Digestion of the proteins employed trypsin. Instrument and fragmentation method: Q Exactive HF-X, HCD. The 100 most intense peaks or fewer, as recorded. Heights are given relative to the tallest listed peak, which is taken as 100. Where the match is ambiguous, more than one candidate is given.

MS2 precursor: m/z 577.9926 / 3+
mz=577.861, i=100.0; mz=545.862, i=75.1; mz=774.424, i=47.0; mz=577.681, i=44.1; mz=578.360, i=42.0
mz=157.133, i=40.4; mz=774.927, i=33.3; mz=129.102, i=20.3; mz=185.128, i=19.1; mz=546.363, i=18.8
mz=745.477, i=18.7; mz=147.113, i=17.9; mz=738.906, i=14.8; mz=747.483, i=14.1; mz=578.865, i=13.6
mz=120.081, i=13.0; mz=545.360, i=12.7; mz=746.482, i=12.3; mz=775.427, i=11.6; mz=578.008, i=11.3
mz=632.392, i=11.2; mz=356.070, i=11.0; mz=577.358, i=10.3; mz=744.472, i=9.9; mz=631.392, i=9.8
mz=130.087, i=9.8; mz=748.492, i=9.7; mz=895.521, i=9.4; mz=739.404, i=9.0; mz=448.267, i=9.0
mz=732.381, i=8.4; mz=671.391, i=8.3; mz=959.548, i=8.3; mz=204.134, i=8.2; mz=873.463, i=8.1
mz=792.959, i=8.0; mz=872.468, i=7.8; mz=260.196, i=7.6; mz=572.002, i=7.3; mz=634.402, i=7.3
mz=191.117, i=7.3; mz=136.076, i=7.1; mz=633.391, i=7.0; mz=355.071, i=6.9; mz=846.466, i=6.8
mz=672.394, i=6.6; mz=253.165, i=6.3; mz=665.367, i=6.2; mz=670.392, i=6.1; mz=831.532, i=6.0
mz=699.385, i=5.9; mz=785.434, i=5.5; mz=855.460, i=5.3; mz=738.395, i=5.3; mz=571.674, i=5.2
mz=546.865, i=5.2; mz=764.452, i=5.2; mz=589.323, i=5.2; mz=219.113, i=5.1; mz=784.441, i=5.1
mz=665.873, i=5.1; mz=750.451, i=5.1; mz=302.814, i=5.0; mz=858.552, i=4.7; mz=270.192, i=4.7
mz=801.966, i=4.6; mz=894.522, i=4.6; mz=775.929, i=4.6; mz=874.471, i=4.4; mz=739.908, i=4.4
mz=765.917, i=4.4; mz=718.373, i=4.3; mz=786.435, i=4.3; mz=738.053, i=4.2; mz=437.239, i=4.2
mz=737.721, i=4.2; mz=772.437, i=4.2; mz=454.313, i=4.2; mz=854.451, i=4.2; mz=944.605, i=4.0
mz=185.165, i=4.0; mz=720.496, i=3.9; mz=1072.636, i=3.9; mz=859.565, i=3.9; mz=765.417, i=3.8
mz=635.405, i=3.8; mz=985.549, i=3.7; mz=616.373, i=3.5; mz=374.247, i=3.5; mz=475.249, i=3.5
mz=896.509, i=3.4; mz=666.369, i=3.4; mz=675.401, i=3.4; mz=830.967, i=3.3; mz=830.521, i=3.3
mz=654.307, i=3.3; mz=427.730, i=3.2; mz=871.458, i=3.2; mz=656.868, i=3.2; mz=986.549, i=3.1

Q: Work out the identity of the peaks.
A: [(120.081, "imm(F)"), (129.102, "y1-H2O"), (130.087, "y1-NH3"), (147.113, "y1"), (157.133, "a2"), (185.128, "b2"), (204.134, "y2"), (665.367, "y11 2+"), (665.873, "y11 2+ 13C"), (666.369, "y11 2+ 13C2"), (718.373, "y6"), (738.906, "y12 2+"), (739.404, "y12 2+ 13C"), (739.908, "y12 2+ 13C2"), (765.417, "y13-H2O 2+"), (765.917, "y13-NH3 2+"), (774.424, "y13 2+"), (774.927, "y13 2+ 13C"), (775.427, "y13 2+ 13C2"), (775.929, "y13 2+ 13C3"), (830.967, "y14 2+"), (846.466, "y7"), (959.548, "y8"), (1072.636, "y9")]

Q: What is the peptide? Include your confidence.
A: ALAFEQLLKEKEQGK
Reliability: firm, 99%
Runners-up: none
Likely interfering peptide: RIALTDNSLIARSLGK/3 at m/z 576.68, with b2 270.192, b4 454.313, y6 631.392, b6 670.392, y7 744.472, b8 871.458